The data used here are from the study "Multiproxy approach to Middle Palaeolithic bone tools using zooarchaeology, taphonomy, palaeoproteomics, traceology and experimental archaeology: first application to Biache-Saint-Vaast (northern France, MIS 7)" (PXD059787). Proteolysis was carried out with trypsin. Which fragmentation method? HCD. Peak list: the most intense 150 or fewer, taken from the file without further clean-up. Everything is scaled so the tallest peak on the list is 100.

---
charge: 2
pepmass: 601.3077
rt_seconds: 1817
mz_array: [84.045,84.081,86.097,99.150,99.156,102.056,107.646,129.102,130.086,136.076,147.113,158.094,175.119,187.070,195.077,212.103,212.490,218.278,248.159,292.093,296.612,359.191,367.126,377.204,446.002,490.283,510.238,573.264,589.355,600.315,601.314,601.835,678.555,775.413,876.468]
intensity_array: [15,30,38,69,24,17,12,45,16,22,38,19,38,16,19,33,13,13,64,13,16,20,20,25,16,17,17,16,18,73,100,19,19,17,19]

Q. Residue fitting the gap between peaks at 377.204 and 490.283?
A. They sit 113.079 apart, and that matches leucine or isoleucine (L/I) (residue mass 113.084).

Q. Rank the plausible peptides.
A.
#1 NPNTGEVIETK [99%]

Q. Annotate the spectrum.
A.
84.045	imm E-H2O
84.081	imm K-NH3
86.097	imm L/I
102.056	imm E
129.102	y1-H2O
130.086	y1-NH3
147.113	y1
187.070	int. GE
195.077	b2-NH3
212.103	b2
248.159	y2
359.191	y3-H2O
377.204	y3
490.283	y4
589.355	y5
775.413	y7
876.468	y8

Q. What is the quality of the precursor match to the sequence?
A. Compared with the calculated m/z (601.3066), the error amounts to +1.8 ppm.

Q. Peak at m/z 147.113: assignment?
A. Identity of m/z 147.113: y1 - the last residue (K), charge 1+.